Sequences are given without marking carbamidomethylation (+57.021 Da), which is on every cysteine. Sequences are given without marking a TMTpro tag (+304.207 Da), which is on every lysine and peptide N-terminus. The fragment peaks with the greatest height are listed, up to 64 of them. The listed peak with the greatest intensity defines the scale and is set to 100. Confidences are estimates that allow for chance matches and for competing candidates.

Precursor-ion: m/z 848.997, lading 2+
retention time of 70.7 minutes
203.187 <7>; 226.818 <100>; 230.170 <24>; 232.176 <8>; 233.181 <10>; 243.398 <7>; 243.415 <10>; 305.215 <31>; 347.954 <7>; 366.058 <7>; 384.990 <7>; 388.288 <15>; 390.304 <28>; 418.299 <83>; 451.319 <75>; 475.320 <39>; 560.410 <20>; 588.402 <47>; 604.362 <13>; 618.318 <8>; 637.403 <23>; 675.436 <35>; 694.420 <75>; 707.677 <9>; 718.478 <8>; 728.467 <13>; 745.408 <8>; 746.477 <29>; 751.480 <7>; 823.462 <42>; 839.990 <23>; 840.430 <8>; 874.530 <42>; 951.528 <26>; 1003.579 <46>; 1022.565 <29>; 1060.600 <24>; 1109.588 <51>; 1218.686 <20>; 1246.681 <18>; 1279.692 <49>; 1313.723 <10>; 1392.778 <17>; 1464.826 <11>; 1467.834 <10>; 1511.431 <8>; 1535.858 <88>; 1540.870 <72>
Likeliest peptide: LGLSAQEGWK
P(correct): 99%
Elemental formula: C65[13C]14H127N15[15N]4O21 | Monoisotopic mass: 1695.9805 Da | Bond coverage: 9 of 9 | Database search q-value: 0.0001 | Residues the ladder does not order: none
Interpreted peaks: 305.215: cleaved tag | 390.304: a1+ | 418.299: b1+ | 451.319: y1+ | 475.320: b2+ | 560.410: a3+ | 588.402: b3+ | 637.403: y2+ | 675.436: b4+ | 694.420: y3+ | 718.478: a5+ | 728.467: b5-H2O+ | 746.477: b5+ | 823.462: y4+ | 839.990: prec-H2O++ | 874.530: b6+ | 951.528: y5+ | 1003.579: b7+ | 1022.565: y6+ | 1060.600: b8+ | 1109.588: y7+ | 1218.686: a9+ | 1246.681: b9+ | 1279.692: y9+

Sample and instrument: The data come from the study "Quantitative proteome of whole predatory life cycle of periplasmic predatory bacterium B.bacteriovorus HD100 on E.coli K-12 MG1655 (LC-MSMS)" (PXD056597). Species of origin: Bdellovibrio bacteriovorus HD100. Experimental condition: strain: HD100 and K-12 MG1655; material: cell pellet; genotype: wild type; medium: Ca/HEPES buffer. Proteolysis: trypsin. Measurements were performed with Orbitrap Fusion Lumos as the instrument.